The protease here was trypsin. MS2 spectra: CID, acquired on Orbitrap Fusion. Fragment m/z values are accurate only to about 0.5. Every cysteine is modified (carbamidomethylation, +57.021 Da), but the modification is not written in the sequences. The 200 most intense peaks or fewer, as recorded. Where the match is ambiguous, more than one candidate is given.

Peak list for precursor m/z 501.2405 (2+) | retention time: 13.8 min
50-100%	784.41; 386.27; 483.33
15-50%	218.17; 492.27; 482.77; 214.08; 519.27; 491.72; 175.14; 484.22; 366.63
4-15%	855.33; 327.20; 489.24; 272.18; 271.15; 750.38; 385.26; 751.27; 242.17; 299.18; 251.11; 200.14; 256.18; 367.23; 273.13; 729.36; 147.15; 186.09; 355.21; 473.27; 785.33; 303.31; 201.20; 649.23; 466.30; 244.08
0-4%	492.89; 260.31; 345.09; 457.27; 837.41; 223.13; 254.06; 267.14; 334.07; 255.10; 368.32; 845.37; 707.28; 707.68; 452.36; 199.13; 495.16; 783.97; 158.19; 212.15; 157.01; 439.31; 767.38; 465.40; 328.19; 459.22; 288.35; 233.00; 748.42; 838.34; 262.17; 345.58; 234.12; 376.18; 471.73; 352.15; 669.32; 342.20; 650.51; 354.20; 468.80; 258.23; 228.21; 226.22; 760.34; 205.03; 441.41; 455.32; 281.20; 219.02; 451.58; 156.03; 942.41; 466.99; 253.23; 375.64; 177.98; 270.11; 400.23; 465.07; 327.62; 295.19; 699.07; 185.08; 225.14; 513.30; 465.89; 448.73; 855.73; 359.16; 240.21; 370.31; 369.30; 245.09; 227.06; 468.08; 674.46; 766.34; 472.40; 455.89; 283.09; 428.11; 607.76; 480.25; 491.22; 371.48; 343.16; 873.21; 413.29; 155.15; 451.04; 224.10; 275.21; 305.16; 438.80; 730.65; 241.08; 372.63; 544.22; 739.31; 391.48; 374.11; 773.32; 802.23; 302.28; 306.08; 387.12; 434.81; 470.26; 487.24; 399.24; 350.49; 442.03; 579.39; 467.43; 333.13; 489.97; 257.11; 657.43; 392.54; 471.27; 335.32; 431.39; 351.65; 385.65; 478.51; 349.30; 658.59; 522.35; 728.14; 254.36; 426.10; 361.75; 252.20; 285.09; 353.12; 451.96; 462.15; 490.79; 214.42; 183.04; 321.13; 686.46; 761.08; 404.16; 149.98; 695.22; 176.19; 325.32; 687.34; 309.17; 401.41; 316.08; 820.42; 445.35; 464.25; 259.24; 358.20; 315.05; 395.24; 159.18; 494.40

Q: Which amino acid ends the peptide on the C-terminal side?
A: The residue is lysine (K).

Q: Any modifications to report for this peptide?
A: Negative.

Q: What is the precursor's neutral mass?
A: Computed: 1000.466 Da. Method: (m/z − 1.00728) × 2.

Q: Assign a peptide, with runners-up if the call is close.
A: RPNDWDAK
ID confidence: 0.99

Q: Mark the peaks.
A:
784.41  b6
483.33  b4
218.17  y2
492.27  prec-H2O++
519.27  y4
484.22  b4 13C
855.33  b7
200.14  y2-H2O
147.15  y1
785.33  b6 13C
466.30  b4-NH3
837.41  b7-H2O
254.06  b2
845.37  y7
767.38  b6-NH3
748.42  y6

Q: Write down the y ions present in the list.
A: y1, y2, y4, y6 and y7.

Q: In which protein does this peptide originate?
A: Opine dehydrogenase domain-containing protein (AB1Y20_015147, A0AB34K0I1), residues 32 to 39.